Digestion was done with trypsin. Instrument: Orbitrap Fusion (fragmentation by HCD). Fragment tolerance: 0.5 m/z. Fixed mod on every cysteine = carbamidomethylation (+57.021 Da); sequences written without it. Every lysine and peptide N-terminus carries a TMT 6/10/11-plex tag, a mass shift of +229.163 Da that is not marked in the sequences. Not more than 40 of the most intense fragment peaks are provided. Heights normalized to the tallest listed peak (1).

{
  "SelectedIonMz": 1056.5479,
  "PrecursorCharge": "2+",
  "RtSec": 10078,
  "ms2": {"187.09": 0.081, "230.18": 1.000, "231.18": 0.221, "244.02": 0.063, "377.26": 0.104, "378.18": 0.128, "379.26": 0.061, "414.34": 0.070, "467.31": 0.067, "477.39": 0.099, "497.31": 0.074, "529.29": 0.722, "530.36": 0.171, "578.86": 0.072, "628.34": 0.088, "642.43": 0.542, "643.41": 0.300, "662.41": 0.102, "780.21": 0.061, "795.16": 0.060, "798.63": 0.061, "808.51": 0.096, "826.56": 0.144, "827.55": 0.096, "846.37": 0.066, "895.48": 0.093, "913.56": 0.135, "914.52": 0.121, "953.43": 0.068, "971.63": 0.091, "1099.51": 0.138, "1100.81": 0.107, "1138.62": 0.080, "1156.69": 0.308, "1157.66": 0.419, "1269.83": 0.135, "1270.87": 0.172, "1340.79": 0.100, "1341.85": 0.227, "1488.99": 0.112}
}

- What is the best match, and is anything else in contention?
  ALDLPSSGEGLAFFTFPN
Assignment confidence: 99%
Runners-up: none in contention

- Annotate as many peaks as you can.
  230.18 is y2 | 377.26 is y3 | 414.34 is b2 | 529.29 is b3 | 642.43 is b4 | 826.56 is b6 | 913.56 is b7 | 1099.51 is b9 | 1156.69 is b10 | 1269.83 is b11 | 1340.79 is b12 | 808.51 is b6-H2O | 895.48 is b7-H2O | 1138.62 is b10-H2O | 798.63 is a6 | 530.36 is b3 M+1 | 643.41 is b4 M+1 | 827.55 is b6 M+1

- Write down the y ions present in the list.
  y2 and y3.